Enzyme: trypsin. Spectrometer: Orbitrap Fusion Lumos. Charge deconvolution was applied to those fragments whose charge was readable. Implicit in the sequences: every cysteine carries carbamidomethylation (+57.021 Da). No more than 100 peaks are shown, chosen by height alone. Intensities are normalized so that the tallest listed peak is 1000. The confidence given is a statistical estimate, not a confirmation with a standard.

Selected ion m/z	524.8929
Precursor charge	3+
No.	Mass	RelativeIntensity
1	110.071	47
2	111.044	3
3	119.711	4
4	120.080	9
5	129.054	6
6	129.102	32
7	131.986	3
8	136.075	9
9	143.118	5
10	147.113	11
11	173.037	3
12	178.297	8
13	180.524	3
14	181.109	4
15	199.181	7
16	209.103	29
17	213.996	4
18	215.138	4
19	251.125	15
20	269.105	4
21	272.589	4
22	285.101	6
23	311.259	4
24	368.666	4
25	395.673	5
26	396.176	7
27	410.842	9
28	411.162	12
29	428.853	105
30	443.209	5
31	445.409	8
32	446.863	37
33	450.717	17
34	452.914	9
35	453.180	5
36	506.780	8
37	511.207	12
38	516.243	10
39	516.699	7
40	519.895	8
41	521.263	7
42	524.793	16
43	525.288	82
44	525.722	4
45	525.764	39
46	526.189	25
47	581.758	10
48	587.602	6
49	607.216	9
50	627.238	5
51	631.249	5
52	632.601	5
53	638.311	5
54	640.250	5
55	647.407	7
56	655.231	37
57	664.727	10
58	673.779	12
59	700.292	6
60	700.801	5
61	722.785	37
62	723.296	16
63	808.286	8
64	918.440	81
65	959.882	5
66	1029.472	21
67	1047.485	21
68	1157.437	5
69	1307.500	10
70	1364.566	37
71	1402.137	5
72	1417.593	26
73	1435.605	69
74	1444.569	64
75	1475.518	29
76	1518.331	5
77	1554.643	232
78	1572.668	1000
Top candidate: unassigned
Measured neutral mass: 1571.657 Da